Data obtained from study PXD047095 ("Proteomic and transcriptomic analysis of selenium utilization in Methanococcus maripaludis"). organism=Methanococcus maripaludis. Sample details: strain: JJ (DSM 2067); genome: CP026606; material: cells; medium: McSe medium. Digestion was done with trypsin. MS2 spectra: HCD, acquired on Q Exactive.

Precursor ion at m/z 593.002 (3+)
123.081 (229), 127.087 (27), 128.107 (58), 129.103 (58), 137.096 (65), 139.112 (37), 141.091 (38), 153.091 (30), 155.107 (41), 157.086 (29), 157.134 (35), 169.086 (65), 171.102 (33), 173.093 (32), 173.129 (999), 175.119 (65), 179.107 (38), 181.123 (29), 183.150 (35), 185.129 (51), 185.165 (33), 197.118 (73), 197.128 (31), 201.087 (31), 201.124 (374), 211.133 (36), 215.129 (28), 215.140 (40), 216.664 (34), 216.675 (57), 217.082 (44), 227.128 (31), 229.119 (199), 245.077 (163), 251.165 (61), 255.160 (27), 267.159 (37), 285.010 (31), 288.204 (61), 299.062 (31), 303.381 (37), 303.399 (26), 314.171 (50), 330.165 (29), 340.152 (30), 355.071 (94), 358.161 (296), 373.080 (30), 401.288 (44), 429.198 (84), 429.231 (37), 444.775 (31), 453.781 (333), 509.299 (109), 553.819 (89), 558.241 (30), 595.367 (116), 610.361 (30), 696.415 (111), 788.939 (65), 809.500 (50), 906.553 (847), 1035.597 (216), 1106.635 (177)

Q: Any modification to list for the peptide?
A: Yes. Present: carbamidomethylation on H12.

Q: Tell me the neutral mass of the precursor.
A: The m/z less the proton mass (1.00728), all multiplied by 3, is 1775.984 Da.

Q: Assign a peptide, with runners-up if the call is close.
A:
1. TVLDELAEPLTH[Carbamidomethyl]LIR (prob. 90%)

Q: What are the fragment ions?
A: 173.129 a2, 906.553 y7, 201.124 b2, 453.781 y7²⁺, 358.161 LDE internal, 1035.597 y8, 229.119 LD internal, 1106.635 y9, 245.077 DE internal, 595.367 y4, 696.415 y5, 509.299 y8-H2O²⁺, 553.819 y9²⁺, 429.198 DELA internal, 788.939 y13²⁺, 175.119 y1, 288.204 y2, 185.129 LA internal, 314.171 ELA internal, 809.500 y6, 401.288 y3, 217.082 DE-CO internal, 215.140 LT internal, 429.231 b4, 157.134 LA-CO internal, 173.093 AE-CO internal, 197.128 LT-H2O internal, 201.087 AE internal, 444.775 y7-H2O²⁺, 340.152 LDE-H2O internal, 610.361 y10²⁺